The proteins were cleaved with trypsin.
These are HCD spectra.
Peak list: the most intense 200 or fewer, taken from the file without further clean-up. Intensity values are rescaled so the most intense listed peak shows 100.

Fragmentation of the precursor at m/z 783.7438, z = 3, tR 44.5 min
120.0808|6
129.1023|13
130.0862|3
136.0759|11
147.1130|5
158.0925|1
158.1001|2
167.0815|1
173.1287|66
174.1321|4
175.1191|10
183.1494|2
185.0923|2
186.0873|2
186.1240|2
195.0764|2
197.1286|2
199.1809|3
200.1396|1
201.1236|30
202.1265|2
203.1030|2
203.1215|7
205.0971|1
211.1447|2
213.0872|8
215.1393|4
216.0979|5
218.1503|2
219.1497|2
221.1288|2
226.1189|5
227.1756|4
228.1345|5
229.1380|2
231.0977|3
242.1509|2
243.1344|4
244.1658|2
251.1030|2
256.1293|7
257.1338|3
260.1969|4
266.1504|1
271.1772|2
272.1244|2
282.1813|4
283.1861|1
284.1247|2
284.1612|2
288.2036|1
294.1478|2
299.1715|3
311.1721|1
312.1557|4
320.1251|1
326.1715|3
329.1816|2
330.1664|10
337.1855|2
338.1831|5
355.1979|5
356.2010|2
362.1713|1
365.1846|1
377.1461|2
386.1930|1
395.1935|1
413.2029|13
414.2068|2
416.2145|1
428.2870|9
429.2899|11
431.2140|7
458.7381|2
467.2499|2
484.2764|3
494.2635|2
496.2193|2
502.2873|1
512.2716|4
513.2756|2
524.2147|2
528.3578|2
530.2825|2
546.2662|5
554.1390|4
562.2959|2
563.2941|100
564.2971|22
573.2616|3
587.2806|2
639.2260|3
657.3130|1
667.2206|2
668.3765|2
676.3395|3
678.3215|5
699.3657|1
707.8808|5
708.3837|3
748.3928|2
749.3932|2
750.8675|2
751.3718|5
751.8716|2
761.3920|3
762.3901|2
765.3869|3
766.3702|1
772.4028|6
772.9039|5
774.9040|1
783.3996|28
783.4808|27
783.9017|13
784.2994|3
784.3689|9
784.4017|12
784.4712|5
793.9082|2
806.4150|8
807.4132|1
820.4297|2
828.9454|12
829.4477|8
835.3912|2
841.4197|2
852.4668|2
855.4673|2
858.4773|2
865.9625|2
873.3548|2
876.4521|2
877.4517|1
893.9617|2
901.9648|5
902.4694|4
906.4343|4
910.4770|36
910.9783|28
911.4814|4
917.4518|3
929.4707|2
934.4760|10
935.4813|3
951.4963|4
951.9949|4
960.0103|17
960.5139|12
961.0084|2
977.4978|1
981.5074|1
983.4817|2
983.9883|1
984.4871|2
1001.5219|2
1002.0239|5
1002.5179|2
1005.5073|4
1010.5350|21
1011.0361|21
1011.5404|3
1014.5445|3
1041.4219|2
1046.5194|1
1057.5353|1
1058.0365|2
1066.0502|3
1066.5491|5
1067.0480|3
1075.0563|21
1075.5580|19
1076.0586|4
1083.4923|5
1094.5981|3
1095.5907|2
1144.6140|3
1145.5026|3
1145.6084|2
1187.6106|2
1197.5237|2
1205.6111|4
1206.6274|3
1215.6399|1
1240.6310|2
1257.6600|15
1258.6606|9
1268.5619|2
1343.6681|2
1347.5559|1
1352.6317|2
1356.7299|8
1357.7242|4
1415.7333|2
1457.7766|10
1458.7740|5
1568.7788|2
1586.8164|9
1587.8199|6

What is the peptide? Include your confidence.
SLETVYLERNPLQKDPQYR (99%)

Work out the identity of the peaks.
136.0759 Y immonium | 158.0925 y_1-NH3 | 173.1287 a_2 | 174.1321 a_2 iso1 | 175.1191 y_1 | 183.1494 int PL-CO | 185.0923 int DP-CO | 201.1236 b_2 | 202.1265 b_2 iso1 | 203.1030 int ET-CO | 211.1447 int PL | 213.0872 int DP | 215.1393 int LE-CO | 226.1189 int PQ | 231.0977 int ET | 242.1509 int LQ | 243.1344 int LE | 312.1557 b_3-H2O | 330.1664 b_3 | 338.1831 y_2 | 413.2029 b_4-H2O | 414.2068 b_4-H2O iso1 | 431.2140 b_4 | 458.7381 y_7-H2O 2+ | 502.2873 a_5 | 512.2716 b_5-H2O | 513.2756 int LERN | 530.2825 b_5 | 546.2662 y_4-NH3 | 562.2959 int YLER | 563.2941 y_4 | 564.2971 y_4 iso1 | 678.3215 y_5 | 707.8808 y_11 2+ | 708.3837 y_11 2+ iso1 | 772.4028 b_13 2+ | 772.9039 b_13 2+ iso1 | 820.4297 y_13-NH3 2+ | 828.9454 y_13 2+ | 829.4477 y_13 2+ iso1 | 901.9648 y_14-NH3 2+ | 902.4694 y_14-NH3 2+ iso1 | 910.4770 y_14 2+ | 910.9783 y_14 2+ iso1 | 911.4814 y_14 2+ iso2 | 934.4760 y_7 | 935.4813 y_7 iso1 | 951.4963 y_15-NH3 2+ | 951.9949 y_15-NH3 2+ iso1 | 960.0103 y_15 2+ | 960.5139 y_15 2+ iso1 | 961.0084 y_15 2+ iso2 | 1001.5219 y_16-H2O 2+ | 1002.0239 y_16-NH3 2+ | 1002.5179 y_16-NH3 2+ iso1 | 1010.5350 y_16 2+ | 1011.0361 y_16 2+ iso1 | 1011.5404 y_16 2+ iso2 | 1066.0502 y_17-H2O 2+ | 1066.5491 y_17-H2O 2+ iso1 | 1067.0480 y_17-H2O 2+ iso2 | 1075.0563 y_17 2+ | 1075.5580 y_17 2+ iso1 | 1076.0586 y_17 2+ iso2 | 1144.6140 y_9 | 1145.6084 y_9 iso1 | 1187.6106 b_10-H2O | 1205.6111 b_10

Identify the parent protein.
Protein phosphatase 1 regulatory subunit 7 (PPP1R7, Q15435), residues 322 to 340.

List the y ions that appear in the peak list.
y1, y2, y4, y5, y7, y9, y11, y13, y14, y15, y16 and y17.